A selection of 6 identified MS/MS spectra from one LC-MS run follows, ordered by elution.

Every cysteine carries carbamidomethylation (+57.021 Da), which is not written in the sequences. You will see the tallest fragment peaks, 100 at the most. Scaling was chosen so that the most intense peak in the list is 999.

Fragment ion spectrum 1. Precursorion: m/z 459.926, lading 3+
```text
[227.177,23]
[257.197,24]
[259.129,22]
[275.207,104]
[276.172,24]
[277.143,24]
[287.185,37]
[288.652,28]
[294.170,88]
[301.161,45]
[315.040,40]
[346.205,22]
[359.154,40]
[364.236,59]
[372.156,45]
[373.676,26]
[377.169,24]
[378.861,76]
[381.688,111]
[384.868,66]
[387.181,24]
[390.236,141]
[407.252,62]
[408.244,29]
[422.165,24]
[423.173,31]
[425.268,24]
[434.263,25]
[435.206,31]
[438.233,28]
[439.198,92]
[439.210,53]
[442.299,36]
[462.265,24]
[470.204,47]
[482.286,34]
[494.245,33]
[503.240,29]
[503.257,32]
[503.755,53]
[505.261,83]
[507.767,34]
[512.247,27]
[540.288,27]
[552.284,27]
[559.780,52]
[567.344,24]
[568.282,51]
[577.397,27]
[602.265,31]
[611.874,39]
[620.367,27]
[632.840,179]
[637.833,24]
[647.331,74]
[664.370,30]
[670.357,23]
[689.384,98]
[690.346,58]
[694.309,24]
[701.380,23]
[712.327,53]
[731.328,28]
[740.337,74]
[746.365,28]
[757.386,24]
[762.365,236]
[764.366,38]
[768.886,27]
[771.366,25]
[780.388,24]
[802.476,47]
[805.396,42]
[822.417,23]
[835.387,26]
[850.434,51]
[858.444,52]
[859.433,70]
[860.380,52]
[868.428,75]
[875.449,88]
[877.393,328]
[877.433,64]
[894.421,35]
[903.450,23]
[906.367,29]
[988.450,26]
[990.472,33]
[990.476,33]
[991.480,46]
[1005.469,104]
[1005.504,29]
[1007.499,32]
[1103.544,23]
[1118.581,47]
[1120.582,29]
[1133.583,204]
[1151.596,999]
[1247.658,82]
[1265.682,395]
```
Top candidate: IIHRPANADDKK [almost certain]
Modified residues: none; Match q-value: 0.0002
Fragment ions: 227.177 b2 | 257.197 y2-18 | 275.207 y2 | 288.652 y5^2 | 364.236 b3 | 390.236 y3 | 407.252 IHR internal | 505.261 y4 | 507.767 y9^2 | 552.284 b10^2 | 632.840 y11^2 | 689.384 p^2 | 690.346 y6 | 802.476 b7 | 858.444 y8 | 1103.544 b10 | 1133.583 y10-18 | 1151.596 y10 | 1247.658 y11-17

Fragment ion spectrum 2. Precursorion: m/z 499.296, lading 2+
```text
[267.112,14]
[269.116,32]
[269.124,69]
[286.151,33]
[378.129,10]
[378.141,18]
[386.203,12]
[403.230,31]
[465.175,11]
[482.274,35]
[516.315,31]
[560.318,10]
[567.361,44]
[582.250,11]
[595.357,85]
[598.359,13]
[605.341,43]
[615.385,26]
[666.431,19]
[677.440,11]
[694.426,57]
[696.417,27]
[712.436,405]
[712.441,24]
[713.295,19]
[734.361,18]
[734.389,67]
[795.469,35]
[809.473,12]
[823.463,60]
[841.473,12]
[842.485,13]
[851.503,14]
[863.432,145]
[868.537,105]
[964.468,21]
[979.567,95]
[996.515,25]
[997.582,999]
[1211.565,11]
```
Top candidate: ERPVIVER [almost certain]
Modified residues: none; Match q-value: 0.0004
Fragment ions: 269.124 b2-17 | 286.151 b2 | 386.203 y3-17 | 403.230 y3 | 482.274 b4 | 516.315 y4 | 567.361 a5 | 595.357 b5 | 598.359 y5-17 | 615.385 y5 | 666.431 a6 | 694.426 b6 | 712.436 y6 | 795.469 a7 | 823.463 b7 | 851.503 y7-17 | 868.537 y7 | 997.582 p

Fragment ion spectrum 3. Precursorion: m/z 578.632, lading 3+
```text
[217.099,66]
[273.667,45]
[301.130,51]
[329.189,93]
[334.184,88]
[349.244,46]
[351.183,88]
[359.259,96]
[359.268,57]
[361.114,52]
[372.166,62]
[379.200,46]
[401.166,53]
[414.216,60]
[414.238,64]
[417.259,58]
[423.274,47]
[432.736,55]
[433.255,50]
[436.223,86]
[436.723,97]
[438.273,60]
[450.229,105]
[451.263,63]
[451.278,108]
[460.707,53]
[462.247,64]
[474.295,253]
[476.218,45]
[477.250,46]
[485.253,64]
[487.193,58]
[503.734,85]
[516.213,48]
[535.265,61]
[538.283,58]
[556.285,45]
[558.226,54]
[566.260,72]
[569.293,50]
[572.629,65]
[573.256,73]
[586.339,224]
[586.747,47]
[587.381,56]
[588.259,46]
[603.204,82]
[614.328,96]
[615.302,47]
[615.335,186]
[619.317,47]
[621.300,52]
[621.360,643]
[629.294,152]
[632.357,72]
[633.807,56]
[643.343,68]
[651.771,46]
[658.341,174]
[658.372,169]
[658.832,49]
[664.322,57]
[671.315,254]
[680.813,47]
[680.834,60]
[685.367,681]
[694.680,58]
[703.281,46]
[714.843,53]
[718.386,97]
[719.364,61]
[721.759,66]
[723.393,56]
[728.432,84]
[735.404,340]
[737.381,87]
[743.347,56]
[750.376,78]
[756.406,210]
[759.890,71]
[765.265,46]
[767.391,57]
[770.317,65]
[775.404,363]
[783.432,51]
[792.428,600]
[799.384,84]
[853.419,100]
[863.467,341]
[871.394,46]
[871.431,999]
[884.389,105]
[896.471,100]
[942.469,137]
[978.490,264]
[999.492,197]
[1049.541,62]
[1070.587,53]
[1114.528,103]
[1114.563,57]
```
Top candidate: SLLHYAADAGNFDVLK [almost certain]
Modified residues: none; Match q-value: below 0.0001
Fragment ions: 301.130 HY internal | 334.184 b6-18^2 | 359.268 y3 | 372.166 HYA internal | 414.216 LHY internal | 423.274 a4 | 433.255 b4-18 | 436.223 b8^2 | 451.263 b4 | 474.295 y4 | 476.218 NFDV internal | 485.253 LHYA internal | 572.629 p-18^3 | 586.339 a5 | 614.328 b5 | 621.360 y5 | 633.807 y12-17^2 | 685.367 b6 | 718.386 y6-17 | 735.404 y6 | 756.406 b7 | 767.391 y14^2 | 775.404 y7-17 | 792.428 y7 | 853.419 b8-18 | 863.467 y8 | 871.431 b8 | 942.469 b9 | 978.490 y9 | 999.492 b10 | 1049.541 y10

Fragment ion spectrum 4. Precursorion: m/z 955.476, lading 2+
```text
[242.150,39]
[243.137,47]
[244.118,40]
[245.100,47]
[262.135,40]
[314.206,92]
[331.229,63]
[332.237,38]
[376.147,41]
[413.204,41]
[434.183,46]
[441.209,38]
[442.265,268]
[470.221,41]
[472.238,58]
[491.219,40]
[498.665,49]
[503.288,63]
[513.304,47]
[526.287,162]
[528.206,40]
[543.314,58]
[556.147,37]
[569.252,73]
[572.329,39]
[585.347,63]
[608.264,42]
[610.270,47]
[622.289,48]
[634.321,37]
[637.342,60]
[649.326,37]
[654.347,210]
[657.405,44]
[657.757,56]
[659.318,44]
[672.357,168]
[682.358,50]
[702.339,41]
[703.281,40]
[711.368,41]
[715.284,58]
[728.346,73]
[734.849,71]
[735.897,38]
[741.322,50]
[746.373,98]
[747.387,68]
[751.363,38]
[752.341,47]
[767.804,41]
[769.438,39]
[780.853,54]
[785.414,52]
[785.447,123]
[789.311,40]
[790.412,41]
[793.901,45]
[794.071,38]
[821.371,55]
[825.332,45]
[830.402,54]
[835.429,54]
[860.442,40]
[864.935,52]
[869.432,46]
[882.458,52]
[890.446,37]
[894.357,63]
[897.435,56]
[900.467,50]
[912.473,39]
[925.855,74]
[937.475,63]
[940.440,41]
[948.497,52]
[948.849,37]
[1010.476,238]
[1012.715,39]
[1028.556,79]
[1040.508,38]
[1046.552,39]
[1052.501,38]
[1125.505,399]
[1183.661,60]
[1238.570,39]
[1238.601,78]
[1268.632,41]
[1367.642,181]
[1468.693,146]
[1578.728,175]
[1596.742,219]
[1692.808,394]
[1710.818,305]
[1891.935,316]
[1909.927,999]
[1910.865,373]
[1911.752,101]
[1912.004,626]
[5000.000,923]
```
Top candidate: SILQTELNYTDEQLDK [highly likely]
Modified residues: none; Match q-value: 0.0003; Source protein: Uncharacterized protein (EDS130_LOCUS14735, A0A814GM06)
Fragment ions: 262.135 y2 | 314.206 b3 | 442.265 b4 | 472.238 LQTE internal | 503.288 y4 | 526.287 b5-17 | 543.314 b5 | 654.347 b6-18 | 672.357 b6 | 734.849 y12^2 | 785.447 b7 | 830.402 y7-18 | 882.458 b8-17 | 1125.505 y9 | 1238.601 y10 | 1367.642 y11 | 1468.693 y12 | 1578.728 y13-18 | 1596.742 y13 | 1692.808 y14-17

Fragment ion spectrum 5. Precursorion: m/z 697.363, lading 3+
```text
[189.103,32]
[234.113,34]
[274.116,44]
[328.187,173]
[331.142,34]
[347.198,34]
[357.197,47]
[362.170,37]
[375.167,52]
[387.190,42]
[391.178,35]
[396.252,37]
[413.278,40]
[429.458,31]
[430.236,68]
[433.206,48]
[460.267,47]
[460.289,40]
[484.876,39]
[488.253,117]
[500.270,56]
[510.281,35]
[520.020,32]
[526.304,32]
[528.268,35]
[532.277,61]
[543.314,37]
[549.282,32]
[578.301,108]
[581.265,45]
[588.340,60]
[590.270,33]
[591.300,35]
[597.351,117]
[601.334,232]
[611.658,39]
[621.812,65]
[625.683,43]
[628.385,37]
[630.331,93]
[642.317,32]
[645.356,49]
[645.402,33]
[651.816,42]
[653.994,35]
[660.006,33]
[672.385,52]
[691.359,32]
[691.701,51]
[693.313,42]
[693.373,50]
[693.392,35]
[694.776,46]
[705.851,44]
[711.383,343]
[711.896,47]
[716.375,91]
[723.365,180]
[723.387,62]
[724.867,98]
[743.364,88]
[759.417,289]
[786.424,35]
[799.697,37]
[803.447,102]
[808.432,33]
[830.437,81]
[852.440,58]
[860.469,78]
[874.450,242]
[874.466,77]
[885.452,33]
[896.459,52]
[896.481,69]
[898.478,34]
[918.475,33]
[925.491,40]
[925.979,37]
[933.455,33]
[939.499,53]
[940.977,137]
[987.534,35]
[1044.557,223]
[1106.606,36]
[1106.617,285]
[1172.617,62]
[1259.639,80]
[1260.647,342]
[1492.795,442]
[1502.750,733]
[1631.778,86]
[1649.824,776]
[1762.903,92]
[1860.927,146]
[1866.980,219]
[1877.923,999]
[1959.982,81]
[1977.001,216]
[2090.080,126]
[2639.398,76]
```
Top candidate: LVDLFGWSQGIYNHITAR [almost certain]
Modified residues: none; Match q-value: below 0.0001
Fragment ions: 274.116 WS internal | 328.187 b3 | 331.142 GWS internal | 347.198 y3 | 391.178 FGW internal | 433.206 DLFG internal | 460.289 y4 | 578.301 y10-17^2 | 588.340 b5 | 597.351 y5 | 621.812 y11-17^2 | 630.331 y11^2 | 645.356 b6 | 691.359 p-18^3 | 691.701 p-17^3 | 693.373 y6-18 | 711.383 y6 | 723.365 y12^2 | 743.364 y13-17^2 | 874.450 y7 | 918.475 b8 | 987.534 y8 | 1044.557 y9 | 1172.617 y10 | 1259.639 y11 | 1502.750 y13 | 1631.778 y14-18 | 1649.824 y14 | 1762.903 y15 | 1860.927 y16-17 | 1877.923 y16 | 1959.982 y17-17 | 1977.001 y17 | 2090.080 p

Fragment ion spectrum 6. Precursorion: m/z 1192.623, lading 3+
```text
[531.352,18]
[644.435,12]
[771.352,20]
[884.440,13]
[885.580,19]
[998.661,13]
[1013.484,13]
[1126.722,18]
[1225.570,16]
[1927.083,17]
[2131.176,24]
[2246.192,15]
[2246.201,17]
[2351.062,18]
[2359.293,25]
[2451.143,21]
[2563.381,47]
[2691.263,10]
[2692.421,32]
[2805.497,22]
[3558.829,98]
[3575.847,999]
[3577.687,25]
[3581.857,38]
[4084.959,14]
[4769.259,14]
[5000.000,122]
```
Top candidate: IDNADELLEGFLDGFKDENSQVQLQLLTAIVK [highly likely]
Modified residues: none; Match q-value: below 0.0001
Fragment ions: 531.352 y5 | 644.435 y6 | 771.352 b7 | 884.440 b8 | 885.580 y8 | 998.661 y9 | 1013.484 b9 | 1126.722 y10 | 1225.570 b22^2 | 1927.083 y17 | 2131.176 y19 | 2246.201 y20 | 2351.062 b21 | 2359.293 y21 | 2563.381 y23 | 2691.263 b24 | 2692.421 y24 | 2805.497 y25 | 3575.847 p

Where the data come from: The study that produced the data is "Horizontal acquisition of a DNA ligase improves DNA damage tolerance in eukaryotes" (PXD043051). This sample is of Adineta vaga origin. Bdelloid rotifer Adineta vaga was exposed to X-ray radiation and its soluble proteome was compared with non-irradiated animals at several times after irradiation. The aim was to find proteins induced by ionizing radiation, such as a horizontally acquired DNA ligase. Sample details: material: whole animal soluble protein extract. Protease for the digest: trypsin. The mass spectrometer was timsTOF Pro.